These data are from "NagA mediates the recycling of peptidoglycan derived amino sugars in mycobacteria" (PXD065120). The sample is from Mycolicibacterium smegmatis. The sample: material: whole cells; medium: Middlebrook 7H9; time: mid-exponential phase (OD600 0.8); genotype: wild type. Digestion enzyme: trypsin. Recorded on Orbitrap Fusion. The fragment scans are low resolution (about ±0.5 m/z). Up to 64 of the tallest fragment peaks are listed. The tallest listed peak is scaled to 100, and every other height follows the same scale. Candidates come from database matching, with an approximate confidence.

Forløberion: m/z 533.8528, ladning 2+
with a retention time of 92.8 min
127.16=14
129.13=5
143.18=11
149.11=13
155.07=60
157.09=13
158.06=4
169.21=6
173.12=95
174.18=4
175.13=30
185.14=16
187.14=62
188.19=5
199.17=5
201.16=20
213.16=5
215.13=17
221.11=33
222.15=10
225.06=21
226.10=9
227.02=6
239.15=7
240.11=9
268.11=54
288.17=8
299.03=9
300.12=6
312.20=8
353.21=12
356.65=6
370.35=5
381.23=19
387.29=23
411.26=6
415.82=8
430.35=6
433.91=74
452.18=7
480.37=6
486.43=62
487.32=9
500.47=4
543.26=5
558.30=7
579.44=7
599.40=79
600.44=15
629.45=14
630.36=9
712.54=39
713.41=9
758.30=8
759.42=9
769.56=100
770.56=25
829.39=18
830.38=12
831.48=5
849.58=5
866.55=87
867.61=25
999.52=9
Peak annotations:
y1: 175.13
y2: 288.17
y3: 387.29
y4: 486.43
y5: 599.40
y6: 712.54
y7: 769.56
y8: 866.55
y8++: 433.91
b2: 201.16
y1-H2O: 157.09
y3-NH3: 370.35
y8-NH3: 849.58
a2: 173.12
y4 iso1: 487.32
y5 iso1: 600.44
y6 iso1: 713.41
y7 iso1: 770.56
y8 iso1: 867.61
Potential peptides:
1. SLPGLLVVLR, probability 0.99
Chemical formula: C50H91N13O12
Calculated monoisotopic mass: 1065.6910 Da
Precursor mass error: +0.0 ppm
Explained intensity: 55%
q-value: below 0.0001
From protein: Transcriptional regulatory protein (MSMEG_4242, A0R031)